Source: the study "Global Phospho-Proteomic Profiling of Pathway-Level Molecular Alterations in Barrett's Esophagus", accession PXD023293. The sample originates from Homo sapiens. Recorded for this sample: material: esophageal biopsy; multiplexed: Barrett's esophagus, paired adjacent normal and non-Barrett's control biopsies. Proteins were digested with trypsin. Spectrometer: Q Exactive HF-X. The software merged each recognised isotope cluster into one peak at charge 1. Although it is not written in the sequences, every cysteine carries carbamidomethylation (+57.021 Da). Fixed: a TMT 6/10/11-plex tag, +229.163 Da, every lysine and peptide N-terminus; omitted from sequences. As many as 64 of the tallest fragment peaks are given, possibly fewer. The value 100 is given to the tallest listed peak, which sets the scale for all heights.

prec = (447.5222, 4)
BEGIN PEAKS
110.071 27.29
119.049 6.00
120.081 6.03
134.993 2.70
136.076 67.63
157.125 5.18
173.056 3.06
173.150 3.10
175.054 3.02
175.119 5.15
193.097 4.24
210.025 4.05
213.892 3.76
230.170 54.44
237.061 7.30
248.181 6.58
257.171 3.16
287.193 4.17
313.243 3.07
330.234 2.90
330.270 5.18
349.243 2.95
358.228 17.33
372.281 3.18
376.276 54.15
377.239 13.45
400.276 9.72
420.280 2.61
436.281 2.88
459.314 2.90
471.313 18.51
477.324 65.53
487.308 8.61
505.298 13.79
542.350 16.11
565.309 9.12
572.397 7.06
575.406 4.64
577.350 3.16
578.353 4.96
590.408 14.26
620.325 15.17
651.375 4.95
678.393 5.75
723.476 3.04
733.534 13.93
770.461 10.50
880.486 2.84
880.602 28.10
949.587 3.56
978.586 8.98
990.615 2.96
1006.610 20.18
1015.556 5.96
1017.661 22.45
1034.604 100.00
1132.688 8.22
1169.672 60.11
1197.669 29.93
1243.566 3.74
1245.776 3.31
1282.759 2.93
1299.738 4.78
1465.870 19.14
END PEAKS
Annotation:
376.28 y1 +K
477.32 y2 +T
590.41 y3 +L
377.24 b1 +F
505.30 b3 +AG
620.33 b4 +D
1034.60 b6 +KG
1197.67 b7 +Y
459.31 y2-18
572.40 y3-18
287.19 y3-17^2
349.24 a1
420.28 a2
1006.61 a6
1169.67 a7
173.06 int. GD
578.35 int. KGY
120.08 Imm-F
136.08 Imm-Y
230.17 tag ion
Proposed sequence: FAGDKGYLTK
Probability correct: 99%
PTMs: only the fixed ones; Theoretical neutral mass: 1786.0598 Da; Error: -0.0 ppm; Matched intensity: 61%; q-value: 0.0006; Protein: Protein S100-A10 (S100A10, P60903); Location: 19-28